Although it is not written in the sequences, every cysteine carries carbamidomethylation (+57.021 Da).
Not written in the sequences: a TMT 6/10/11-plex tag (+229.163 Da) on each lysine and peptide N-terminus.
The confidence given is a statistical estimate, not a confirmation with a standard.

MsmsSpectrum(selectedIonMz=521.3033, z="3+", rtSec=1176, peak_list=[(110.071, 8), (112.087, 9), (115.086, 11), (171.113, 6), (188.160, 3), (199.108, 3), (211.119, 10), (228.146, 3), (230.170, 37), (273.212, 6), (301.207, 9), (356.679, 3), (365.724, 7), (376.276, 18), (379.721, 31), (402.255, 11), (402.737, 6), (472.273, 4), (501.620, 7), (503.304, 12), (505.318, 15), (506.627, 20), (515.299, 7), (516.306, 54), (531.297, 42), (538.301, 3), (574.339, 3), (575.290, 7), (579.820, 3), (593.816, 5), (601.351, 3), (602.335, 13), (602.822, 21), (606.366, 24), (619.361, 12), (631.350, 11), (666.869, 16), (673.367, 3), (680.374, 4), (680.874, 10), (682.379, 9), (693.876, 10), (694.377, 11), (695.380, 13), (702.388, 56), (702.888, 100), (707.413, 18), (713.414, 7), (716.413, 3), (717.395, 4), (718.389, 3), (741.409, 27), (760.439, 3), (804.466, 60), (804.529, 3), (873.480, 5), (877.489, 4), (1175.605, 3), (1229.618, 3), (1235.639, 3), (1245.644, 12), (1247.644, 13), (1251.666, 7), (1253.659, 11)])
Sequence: ATEARPTTEK
Estimated confidence: confident, 99%
Modifications: only the fixed ones
Error: +0.2 ppm
Backbone bonds with an ion: 9 of 9
Protein: Sarcosine dehydrogenase, mitochondrial (Sardh, Q99LB7)
Species: Mus musculus
Measured neutral mass: 1560.888 Da
Residues the ladder does not order: none
Marked peaks: 804.466 [y(5)], 516.306 [y(7)^2+], 531.297 [b(3)], 230.170 [intact tag], 379.721 [b(5)^2+], 741.409 [b(5)-NH3], 606.366 [y(3)], 376.276 [y(1)], 707.413 [y(4)], 505.318 [y(2)], 602.335 [b(4)], 503.304 [a(3)], 402.255 [b(2)], 631.350 [y(9)^2+], 301.207 [b(1)], 112.087 [imm(R-NH3)], 515.299 [p-H2O^3+], 171.113 [int. PT-CO], 402.737 [y(5)^2+], 273.212 [a(1)], 593.816 [b(9)^2+], 472.273 [y(6)-NH3^2+], 228.146 [int. AR], 199.108 [int. PT], 574.339 [a(4)]

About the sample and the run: Sample from Mus musculus. Sample conditions: strain: C57BL/6N; sex: male and female mixed in TMT set. Proteins were cut into peptides with trypsin. Instrument used: Orbitrap Exploris 240. Fragmentation used: HCD.